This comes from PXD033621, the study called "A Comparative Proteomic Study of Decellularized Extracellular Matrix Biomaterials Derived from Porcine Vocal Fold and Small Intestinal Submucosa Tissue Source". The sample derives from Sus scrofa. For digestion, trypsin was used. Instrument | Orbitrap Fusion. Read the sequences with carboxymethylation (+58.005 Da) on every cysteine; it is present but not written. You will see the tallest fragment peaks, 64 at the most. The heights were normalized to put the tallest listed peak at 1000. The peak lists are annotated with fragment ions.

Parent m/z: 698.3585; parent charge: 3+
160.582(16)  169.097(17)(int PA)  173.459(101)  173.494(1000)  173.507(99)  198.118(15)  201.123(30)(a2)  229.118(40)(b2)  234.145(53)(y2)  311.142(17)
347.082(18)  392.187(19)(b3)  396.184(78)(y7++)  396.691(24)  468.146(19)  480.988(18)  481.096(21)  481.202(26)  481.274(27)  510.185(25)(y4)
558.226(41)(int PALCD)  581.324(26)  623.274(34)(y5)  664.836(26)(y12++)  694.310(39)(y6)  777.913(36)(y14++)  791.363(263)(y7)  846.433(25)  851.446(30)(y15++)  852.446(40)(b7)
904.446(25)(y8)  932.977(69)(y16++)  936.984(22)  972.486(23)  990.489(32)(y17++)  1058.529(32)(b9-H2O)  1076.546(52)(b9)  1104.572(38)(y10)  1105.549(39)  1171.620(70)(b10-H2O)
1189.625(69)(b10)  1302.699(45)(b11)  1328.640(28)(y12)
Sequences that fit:
1) LDYFLLSHSLLPALCDSK [99%]
Mods: only the fixed ones
Error: -0.7 ppm
Matched intensity: 44%
Bond coverage: 14 of 17
From protein: DNA-(apurinic or apyrimidinic site) endonuclease (APEX1, A0A8D0T387)
Taxon: Sus scrofa